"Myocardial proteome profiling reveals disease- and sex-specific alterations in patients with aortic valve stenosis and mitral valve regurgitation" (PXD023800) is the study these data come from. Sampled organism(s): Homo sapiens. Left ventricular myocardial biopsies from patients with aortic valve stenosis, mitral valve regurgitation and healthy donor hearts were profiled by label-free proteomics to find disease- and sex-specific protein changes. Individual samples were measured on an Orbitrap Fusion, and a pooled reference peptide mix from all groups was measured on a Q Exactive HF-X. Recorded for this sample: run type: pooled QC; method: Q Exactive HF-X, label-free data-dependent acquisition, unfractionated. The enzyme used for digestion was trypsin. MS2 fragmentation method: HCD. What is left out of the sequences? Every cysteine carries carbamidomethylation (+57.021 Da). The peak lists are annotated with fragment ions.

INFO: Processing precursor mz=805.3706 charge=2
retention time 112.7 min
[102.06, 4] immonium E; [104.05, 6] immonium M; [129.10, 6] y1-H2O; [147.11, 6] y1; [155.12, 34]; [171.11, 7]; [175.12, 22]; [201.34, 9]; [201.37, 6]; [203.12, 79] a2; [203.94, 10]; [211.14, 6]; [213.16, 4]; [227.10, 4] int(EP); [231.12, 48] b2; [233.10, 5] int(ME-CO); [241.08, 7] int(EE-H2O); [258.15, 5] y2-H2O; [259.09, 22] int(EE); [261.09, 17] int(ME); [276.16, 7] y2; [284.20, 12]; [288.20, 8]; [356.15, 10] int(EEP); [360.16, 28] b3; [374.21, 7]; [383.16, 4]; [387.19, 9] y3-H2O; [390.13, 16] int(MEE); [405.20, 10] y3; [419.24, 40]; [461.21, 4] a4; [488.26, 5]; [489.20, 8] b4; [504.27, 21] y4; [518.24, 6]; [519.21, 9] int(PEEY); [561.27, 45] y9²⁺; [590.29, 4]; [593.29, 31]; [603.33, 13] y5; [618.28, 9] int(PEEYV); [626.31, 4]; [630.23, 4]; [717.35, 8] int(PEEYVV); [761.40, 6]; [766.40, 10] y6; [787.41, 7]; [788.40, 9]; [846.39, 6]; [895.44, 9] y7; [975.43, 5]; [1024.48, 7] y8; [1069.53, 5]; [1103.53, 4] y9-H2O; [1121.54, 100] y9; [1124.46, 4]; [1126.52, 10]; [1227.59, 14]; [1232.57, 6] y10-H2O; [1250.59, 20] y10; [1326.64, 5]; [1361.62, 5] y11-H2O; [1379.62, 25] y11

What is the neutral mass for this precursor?
Taking the proton mass 1.00728 off the m/z and then multiplying by 2 gives 1608.727 Da.

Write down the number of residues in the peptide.
Residues: 13.

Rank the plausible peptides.
VMEEPEEYVVEEK (prob. 0.99)

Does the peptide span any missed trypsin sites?
None.